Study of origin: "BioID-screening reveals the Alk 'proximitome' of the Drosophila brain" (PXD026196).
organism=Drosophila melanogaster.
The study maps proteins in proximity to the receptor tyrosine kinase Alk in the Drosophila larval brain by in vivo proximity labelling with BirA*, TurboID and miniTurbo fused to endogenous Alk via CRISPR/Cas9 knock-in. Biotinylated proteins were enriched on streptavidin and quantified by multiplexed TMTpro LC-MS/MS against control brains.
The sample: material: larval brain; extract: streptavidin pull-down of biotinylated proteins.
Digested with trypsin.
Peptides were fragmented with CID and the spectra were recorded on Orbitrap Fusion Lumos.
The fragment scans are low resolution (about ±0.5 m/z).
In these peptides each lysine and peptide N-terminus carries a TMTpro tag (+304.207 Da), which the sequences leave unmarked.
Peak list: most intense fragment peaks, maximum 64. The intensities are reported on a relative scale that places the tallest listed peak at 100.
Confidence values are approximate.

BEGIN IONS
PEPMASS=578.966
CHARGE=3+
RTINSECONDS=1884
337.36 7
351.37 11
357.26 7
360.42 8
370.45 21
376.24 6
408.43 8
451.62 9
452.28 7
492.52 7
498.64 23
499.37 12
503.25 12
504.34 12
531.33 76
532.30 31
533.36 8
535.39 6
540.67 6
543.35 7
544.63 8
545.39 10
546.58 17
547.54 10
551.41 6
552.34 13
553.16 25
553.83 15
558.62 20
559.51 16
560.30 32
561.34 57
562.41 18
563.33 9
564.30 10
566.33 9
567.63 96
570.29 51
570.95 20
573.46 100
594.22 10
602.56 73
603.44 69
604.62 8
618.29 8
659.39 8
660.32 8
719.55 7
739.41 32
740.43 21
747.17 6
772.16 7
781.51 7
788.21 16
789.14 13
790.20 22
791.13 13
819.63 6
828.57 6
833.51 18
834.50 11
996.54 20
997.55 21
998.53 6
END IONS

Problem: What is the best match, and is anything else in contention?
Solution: AQNTNYHAPTSAR (almost certain, 99%)

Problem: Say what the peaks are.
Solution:
- 567.63: b7(2+)
- 531.33: y5
- 602.56: y6 or b8(2+)
- 739.41: y7
- 532.30: y5+i
- 370.45: y7(2+)
- 996.54: b6
- 833.51: b5
- 834.50: b5+i
- 451.62: y8(2+)
- 618.29: b3
- 719.55: b4
- 376.24: b1

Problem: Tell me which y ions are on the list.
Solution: y5, y7 and y8.